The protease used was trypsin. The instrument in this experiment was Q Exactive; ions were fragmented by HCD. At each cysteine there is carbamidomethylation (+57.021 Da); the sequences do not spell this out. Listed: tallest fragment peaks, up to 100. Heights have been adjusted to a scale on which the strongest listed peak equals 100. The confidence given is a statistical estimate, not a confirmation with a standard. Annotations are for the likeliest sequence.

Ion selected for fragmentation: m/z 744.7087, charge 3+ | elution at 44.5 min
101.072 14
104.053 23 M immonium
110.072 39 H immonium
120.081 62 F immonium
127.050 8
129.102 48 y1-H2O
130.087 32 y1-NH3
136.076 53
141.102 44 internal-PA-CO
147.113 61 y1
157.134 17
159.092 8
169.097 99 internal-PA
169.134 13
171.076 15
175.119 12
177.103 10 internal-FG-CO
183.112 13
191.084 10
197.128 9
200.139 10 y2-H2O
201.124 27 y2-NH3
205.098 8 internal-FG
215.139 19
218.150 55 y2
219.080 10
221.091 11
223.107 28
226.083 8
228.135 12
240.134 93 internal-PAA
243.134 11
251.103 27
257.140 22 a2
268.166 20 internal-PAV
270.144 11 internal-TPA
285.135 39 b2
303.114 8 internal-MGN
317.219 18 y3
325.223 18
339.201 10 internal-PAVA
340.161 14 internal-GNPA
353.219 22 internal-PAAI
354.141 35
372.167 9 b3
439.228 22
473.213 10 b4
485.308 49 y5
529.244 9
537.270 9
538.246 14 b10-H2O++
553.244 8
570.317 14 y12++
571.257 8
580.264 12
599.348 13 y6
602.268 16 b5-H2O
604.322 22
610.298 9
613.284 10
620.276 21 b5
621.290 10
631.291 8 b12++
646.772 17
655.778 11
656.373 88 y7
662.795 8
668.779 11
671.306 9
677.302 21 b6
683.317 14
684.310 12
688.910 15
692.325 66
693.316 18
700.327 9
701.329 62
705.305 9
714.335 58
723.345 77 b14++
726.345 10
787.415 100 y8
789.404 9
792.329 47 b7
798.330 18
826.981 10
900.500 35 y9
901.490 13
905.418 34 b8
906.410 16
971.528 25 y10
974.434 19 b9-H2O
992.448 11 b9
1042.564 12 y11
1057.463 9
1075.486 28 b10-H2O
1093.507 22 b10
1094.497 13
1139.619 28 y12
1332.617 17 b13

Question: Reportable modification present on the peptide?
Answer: Yes. Modification entry: deamidation on N7.

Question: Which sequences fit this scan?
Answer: HFSTFGN(deam)LSTPAAIMGNPAVAK
P(correct): 0.99

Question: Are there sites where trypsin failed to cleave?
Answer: The peptide contains none.

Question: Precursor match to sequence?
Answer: Using the theoretical m/z of 744.7088, one obtains an error of -0.1 ppm.

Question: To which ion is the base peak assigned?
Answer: It is y8 at m/z 787.415: the last 8 residues (MGNPAVAK), charge 1+.